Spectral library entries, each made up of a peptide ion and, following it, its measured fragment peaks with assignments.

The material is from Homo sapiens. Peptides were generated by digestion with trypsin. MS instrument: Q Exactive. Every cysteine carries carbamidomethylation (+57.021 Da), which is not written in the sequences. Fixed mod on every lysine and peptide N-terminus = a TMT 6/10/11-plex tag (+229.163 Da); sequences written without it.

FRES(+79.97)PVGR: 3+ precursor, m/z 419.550
112.050 | 7
112.087 | 36 R-NH3 immonium
115.087 | 35
116.071 | 21
120.081 | 39 F immonium
139.087 | 10
140.082 | 7
149.023 | 18
158.092 | 37 y1-NH3+
167.081 | 13
169.134 | 41 internal PV-CO
172.108 | 15
173.092 | 7
175.119 | 58 y1+
197.129 | 16 internal PV
214.635 | 14 y4++
215.114 | 26 y2-NH3+
230.170 | 57 cleaved tag
232.140 | 56 y2+
246.162 | 14
248.181 | 13
250.119 | 16
253.176 | 14
267.173 | 94 b2++
267.492 | 7
276.178 | 12
314.182 | 10 y3-NH3+
317.697 | 98
331.209 | 47 y3+
331.695 | 26 b3++
341.193 | 10
349.244 | 17 a1+
352.208 | 7
361.214 | 24
366.205 | 70 b4-H3PO4++
375.211 | 26
377.238 | 37 b1+
383.218 | 15
386.891 | 49 prec-H3PO4+++
392.221 | 15
392.894 | 70
394.265 | 44
410.251 | 9 y4-H2O+
411.234 | 12 y4-NH3+
414.732 | 11 b5-H3PO4++
428.262 | 100 y4+
450.268 | 15
459.274 | 12
488.318 | 14
491.318 | 13
497.282 | 18 y5-H3PO4+
501.780 | 15
502.774 | 19
510.783 | 13
511.779 | 18
515.292 | 12
516.314 | 35 b2-NH3+
577.285 | 7
608.316 | 9
617.361 | 9
626.325 | 17 y6-H3PO4+
644.332 | 8
645.355 | 15 b3-NH3+
714.376 | 9
Reliability: 99%

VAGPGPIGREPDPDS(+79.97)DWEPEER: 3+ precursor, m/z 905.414
110.071 | 7
112.086 | 5 R-NH3 immonium
115.086 | 4
158.092 | 4 y1-NH3+
159.091 | 4 W immonium
167.081 | 5
173.150 | 10
175.119 | 31 y1+
175.156 | 5
183.149 | 5
186.153 | 7
188.159 | 4
199.107 | 5 internal EP-CO
213.087 | 6 internal PD
227.102 | 9 internal EP
230.170 | 100 cleaved tag
241.081 | 5
269.124 | 5
272.171 | 5
287.135 | 5 y2-NH3+
301.243 | 21 a1+
304.161 | 23 y2+
329.238 | 27 b1+
359.212 | 5
372.280 | 6 a2+
376.275 | 29
397.135 | 6
400.276 | 14 b2+
457.297 | 17 b3+
473.327 | 5
479.824 | 11
490.319 | 7
505.318 | 5
513.229 | 12 y4-NH3+
517.821 | 6 b9++
518.321 | 6 b9++ isotope
530.256 | 33 y4+
568.344 | 9
582.340 | 7 b10++
611.370 | 24 b5+
618.403 | 4
619.360 | 6
652.388 | 5
652.890 | 6
688.379 | 60 b12++
793.516 | 6
806.455 | 6
807.968 | 4
816.970 | 4
845.377 | 32 y6+
856.458 | 6
865.462 | 5
872.754 | 4 prec-H3PO4+++
886.449 | 8 b16-H3PO4++
960.403 | 4 y7+
976.487 | 4
1029.423 | 8 y8-H3PO4+
1047.524 | 9
1219.632 | 8
1220.633 | 9
1221.635 | 14
1223.495 | 4
1241.503 | 31 y10-H3PO4+
1259.522 | 5
Reliability: 99%